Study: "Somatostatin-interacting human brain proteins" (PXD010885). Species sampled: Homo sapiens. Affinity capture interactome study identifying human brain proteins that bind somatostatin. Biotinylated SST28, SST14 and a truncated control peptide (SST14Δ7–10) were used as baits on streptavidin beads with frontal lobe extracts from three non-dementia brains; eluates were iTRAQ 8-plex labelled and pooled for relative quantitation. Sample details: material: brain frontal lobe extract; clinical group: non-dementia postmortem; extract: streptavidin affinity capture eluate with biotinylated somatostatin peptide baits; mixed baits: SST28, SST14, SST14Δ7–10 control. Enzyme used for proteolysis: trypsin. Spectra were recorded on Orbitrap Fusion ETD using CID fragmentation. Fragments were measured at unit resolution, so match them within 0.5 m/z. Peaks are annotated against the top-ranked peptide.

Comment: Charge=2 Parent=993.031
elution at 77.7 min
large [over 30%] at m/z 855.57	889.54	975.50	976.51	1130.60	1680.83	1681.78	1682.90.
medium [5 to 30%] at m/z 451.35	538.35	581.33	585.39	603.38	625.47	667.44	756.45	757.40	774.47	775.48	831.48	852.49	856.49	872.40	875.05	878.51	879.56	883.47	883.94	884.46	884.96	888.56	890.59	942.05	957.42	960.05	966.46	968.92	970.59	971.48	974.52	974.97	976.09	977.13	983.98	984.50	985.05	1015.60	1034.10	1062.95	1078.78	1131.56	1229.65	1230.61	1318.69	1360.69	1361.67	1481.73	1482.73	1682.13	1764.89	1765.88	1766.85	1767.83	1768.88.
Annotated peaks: 451.35 = y1+ +K[+304.2054]; 538.35 = y2+ +S; 625.47 = y3+ +S; 756.45 = y4+ +M; 855.57 = y5+ +V; 970.59 = y6+ +D; 1318.69 = y10+; 1481.73 = y11+ +Y; 667.44 = b3+ +K[+304.2054]AY; 852.49 = b6+ +GGA; 1015.60 = b7+ +Y; 1130.60 = b8+ +D; 1229.65 = b9+ +V; 1360.69 = b10+ +M; 983.98 = p-H2O++; 757.40 = y4+ M+1; 856.49 = y5+ M+1; 971.48 = y6+ M+1; 1131.56 = b8+ M+1; 1361.67 = b10+ M+1; 1482.73 = y11+ M+1
Top hit: K[+304.2054]AYGGAYDVMSSK[+304.2054]
Chance of being right: 0.95
Runners-up: none close
Modifications: an iTRAQ 8-plex tag on K1 and an iTRAQ 8-plex tag on K13
Theoretical neutral mass: 1984.0549 Da
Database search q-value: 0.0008
Source protein: Propionyl-CoA carboxylase beta chain, mitochondrial (PCCB, P05166)
Location: 433-445
Residues the ladder does not order: K1-A2, G4-A6